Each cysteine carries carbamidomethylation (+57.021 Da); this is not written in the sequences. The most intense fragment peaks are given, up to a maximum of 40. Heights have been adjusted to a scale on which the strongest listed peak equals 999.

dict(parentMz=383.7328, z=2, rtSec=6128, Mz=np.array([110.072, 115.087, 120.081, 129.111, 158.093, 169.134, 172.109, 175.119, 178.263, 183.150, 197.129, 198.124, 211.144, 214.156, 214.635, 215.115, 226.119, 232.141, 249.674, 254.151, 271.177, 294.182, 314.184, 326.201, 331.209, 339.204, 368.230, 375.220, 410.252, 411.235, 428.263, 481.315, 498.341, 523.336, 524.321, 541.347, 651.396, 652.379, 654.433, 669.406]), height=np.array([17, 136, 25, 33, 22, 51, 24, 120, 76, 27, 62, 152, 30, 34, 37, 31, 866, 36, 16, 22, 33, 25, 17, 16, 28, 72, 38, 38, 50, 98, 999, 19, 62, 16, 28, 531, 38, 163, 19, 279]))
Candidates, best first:
1. PQIPVGR [99%]
Chemical formula: C34H59N11O9
Explained intensity: 86%
Backbone bonds with an ion: 6 of 6
Source protein: Acetoacetyl-CoA reductase protein (phbB, Q2K323)
Protein positions: 199-205
Measured neutral mass: 765.451 Da
Termini: one end was not made by the enzyme
Ion assignments: y4 at 428.263, b2 at 226.119, y5 at 541.347, y6 at 669.406, y6-NH3 at 652.379, a2 at 198.124, y1 at 175.119, y4-NH3 at 411.235, b3 at 339.204, PV internal at 197.129, PV-CO internal at 169.134, y4-H2O at 410.252, precursor-NH3++ at 375.220, y4++ at 214.635, y2 at 232.141, y5++ at 271.177, y2-NH3 at 215.115, IP internal at 211.144, y3 at 331.209, y5-NH3 at 524.321, IP-CO internal at 183.150, y1-NH3 at 158.093, PVG internal at 254.151, y3-NH3 at 314.184

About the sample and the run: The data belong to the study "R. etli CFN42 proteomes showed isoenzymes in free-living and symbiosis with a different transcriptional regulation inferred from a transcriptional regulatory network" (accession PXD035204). Sample origin: Rhizobium etli CFN 42. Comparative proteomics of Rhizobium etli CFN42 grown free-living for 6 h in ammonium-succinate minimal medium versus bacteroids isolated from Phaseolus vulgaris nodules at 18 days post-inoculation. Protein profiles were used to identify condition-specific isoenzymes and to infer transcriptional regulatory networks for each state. Sample details: strain: CFN42; material: free-living cells; setting: free-living culture; time: 6 h growth; medium: minimal medium with ammonium chloride and succinate. Protein cleavage by trypsin. Measured on LTQ (HCD).